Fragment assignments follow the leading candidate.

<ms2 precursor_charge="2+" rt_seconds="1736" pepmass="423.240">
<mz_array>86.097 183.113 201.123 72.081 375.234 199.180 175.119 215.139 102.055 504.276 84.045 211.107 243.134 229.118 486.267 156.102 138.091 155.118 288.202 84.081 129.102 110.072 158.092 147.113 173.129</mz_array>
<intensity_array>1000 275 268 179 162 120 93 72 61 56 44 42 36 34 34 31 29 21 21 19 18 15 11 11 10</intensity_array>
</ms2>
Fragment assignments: 175.119: y(1); 288.202: y(2); 375.234: y(3); 504.276: y(4); 229.118: b(2); 158.092: y(1)-17; 486.267: y(4)-18; 211.107: b(2)-18; 102.055: a(1); 201.123: a(2); 215.139: internal-LE-28; 243.134: internal-LE; 72.081: imm(V); 84.045: imm(E-18); 86.097: imm(L/I)
Proposed peptide: EVLESIR
Est. probability: 99%
Close rivals: nothing close
Modified residues: none; Elemental formula: C36H64N10O13; Theoretical neutral mass: 844.4654 Da; Matched intensity: 79%; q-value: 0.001; From protein: ATP synthase subunit alpha (atpA, A0A0B6AST7); Observed mass: 844.465 Da; Stretches of unproven order: E1-V2

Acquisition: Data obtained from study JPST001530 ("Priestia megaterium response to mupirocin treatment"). The sample comes from Priestia megaterium NBRC 15308 = ATCC 14581. The sample: strain: NBRC 15308 (ATCC 14581). Proteins were cut into peptides with trypsin. The spectra were recorded on Q Exactive.